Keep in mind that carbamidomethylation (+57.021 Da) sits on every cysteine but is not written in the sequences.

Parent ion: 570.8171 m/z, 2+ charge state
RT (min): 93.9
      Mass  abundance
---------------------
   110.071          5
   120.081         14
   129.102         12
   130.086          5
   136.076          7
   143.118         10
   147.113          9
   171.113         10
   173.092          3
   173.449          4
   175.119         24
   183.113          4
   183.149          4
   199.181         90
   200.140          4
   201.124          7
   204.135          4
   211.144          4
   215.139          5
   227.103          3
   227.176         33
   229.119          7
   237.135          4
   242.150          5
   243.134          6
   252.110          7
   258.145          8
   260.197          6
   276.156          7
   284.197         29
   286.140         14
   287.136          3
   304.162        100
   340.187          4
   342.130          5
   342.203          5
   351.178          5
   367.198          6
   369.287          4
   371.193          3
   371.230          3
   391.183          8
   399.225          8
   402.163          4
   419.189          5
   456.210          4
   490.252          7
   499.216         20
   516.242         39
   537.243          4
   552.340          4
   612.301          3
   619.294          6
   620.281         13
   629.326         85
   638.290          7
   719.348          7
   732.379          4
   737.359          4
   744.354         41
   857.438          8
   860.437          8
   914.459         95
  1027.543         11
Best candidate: LLGLDLPDER
Posterior probability: 0.99
Monoisotopic mass: 1139.6186 Da
Error: +0.9 ppm
Share of listed intensity explained: 75%
Taxon: Fusobacterium nucleatum
Stretches of unproven order: none
What each peak is: y1+ = 175.119, y2+ = 304.162, y3+ = 419.189, y4+ = 516.242, y5+ = 629.326, y6+ = 744.354, y7+ = 857.438, y8+ = 914.459, y9+ = 1027.543, b2+ = 227.176, b3+ = 284.197, y2-NH3+ = 287.136, y3-NH3+ = 402.163, y4-NH3+ = 499.216, y5-NH3+ = 612.301, a2+ = 199.181, int(LG-CO) = 143.118, int(LG) = 171.113, int(LP-CO) = 183.149, int(LD-CO) = 201.124, int(LP) = 211.144, int(LD) = 229.119, int(GLD) = 286.140, int(PDE) = 342.130, int(LDL) = 342.203, int(LGLD) = 399.225

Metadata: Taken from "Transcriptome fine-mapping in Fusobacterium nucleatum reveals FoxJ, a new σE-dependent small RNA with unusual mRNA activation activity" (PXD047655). The sample was taken from Fusobacterium nucleatum subsp. nucleatum ATCC 23726. Sample conditions: strain: ATCC 23726; material: cells; genome: NZ_CP028109.1. The proteins underwent trypsin digestion. Run on Orbitrap Fusion, fragmented with HCD.